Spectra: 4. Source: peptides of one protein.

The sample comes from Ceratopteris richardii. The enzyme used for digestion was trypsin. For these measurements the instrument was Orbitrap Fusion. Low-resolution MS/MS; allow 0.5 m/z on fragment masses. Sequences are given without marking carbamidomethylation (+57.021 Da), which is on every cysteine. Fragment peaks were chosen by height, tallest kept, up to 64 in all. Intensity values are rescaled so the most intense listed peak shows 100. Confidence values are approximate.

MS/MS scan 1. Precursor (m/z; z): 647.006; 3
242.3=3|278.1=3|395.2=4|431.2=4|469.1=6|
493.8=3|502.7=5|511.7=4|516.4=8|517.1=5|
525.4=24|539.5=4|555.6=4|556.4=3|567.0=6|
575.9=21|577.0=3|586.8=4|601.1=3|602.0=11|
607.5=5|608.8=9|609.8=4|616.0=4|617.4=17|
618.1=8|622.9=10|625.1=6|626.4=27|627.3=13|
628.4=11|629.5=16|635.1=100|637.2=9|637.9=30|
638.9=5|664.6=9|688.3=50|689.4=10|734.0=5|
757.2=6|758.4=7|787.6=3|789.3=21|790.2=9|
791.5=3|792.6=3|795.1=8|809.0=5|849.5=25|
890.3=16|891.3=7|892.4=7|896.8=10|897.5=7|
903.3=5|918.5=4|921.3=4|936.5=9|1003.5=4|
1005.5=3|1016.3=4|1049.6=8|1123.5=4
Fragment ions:
- 688.3: y6
- 789.3: y7 +T
- 890.3: y8 +T
- 1003.5: y9 +I
- 607.5: b6
- 936.5: b9 +SLE
- 1049.6: b10 +I
- 525.4: b10^2
- 575.9: b11^2 +T
- 626.4: b12^2 +T
- 918.5: b9-H2O
- 516.4: b10-H2O^2
- 617.4: b12-H2O^2
- 896.8: b17^2 or y17-H2O^2
- 689.4: y6 isotope
- 790.2: y7 isotope
- 891.3: y8 isotope
Rank 1: KQVGPPSLEITTPEEGEK
Est. probability: 99%

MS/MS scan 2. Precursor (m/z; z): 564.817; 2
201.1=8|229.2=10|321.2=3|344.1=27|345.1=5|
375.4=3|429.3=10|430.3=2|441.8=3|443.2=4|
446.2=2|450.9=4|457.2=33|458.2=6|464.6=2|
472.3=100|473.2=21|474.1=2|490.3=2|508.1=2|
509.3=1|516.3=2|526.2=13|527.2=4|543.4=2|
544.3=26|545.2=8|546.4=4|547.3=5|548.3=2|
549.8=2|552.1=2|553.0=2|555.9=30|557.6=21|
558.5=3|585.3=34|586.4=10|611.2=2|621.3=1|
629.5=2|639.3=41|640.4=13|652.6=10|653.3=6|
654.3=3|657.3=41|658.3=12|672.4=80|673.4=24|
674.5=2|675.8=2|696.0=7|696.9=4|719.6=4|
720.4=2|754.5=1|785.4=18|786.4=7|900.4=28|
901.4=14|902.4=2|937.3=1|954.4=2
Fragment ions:
- 472.3: y4
- 585.3: y5 +L
- 672.4: y6 +S
- 785.4: y7 +L
- 900.4: y8 +D
- 450.9: y8^2
- 229.2: b2 +DL
- 344.1: b3 +D
- 457.2: b4 +L
- 544.3: b5 +S
- 657.3: b6 +L
- 441.8: y8-H2O^2
- 526.2: b5-H2O
- 639.3: b6-H2O
- 201.1: a2
- 429.3: a4
- 555.9: p-H2O^2
- 458.2: b4 isotope
- 473.2: y4 isotope
- 545.2: b5 isotope
- 586.4: y5 isotope
- 640.4: b6-H2O isotope
- 658.3: b6 isotope
- 673.4: y6 isotope
- 786.4: y7 isotope
- 901.4: y8 isotope
Rank 1: DLDLSLPSIR
Est. probability: 99%

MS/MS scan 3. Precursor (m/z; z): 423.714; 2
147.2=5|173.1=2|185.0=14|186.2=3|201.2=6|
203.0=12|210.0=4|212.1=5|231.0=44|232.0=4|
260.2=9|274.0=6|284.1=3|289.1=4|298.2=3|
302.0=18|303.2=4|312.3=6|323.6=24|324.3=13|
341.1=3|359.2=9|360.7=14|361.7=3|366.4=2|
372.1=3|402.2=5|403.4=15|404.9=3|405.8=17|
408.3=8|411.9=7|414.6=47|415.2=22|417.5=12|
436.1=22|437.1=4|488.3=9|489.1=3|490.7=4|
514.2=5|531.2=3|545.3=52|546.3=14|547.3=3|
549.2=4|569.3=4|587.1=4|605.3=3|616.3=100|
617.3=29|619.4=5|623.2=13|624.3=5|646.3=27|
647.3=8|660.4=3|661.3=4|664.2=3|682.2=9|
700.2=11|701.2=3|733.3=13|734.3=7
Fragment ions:
- 147.2: y1 +K
- 260.2: y2 +L
- 359.2: y3 +V
- 488.3: y4 +E
- 545.3: y5 +G
- 616.3: y6 +A
- 231.0: b2 +DD
- 302.0: b3 +A
- 587.1: b6 +GEV
- 700.2: b7 +L
- 284.1: b3-H2O
- 569.3: b6-H2O
- 682.2: b7-H2O
- 203.0: a2
- 274.0: a3
- 414.6: p-H2O^2
- 489.1: y4 isotope
- 546.3: y5 isotope
- 617.3: y6 isotope
- 701.2: b7 isotope
Rank 1: DDAGEVLK
Est. probability: 99%

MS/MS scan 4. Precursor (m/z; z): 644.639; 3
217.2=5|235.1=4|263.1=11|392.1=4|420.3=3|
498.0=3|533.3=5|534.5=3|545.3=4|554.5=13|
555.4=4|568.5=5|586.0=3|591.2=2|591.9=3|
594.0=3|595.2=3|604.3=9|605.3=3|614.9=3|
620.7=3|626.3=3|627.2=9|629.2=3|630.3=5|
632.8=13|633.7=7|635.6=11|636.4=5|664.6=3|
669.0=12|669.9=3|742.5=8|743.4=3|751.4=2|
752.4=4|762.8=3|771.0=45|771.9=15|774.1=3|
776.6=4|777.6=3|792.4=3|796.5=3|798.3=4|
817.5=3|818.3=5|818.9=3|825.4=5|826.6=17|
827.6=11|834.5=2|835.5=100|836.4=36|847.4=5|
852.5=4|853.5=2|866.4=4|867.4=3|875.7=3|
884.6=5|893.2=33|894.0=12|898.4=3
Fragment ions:
- 533.3: y5
- 604.3: y6 +A
- 751.4: y7 +F
- 866.4: y8 +D
- 554.5: y10^2 +LK
- 669.0: y12^2 +ND
- 742.5: y13^2 +F
- 771.0: y14^2 +G
- 835.5: y15^2 +E
- 893.2: y16^2 +D
- 263.1: b2 +FD
- 392.1: b3 +E
- 825.4: b7
- 826.6: y15-H2O^2
- 235.1: a2
- 605.3: y6 isotope
- 867.4: y8 isotope
Rank 1: FDEGFNDLKDFASEAVK
Est. probability: 99%

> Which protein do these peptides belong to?
Protein disulfide-isomerase (KP509_01G011100, A0A8T2VI33).

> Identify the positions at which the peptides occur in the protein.
KQVGPPSLEITTPEEGEK (140-157), DLDLSLPSIR (207-216), FDEGFNDLKDFASEAVK (221-237), DDAGEVLK (281-288).

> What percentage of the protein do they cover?
A total of 53 of 504 residues (11%).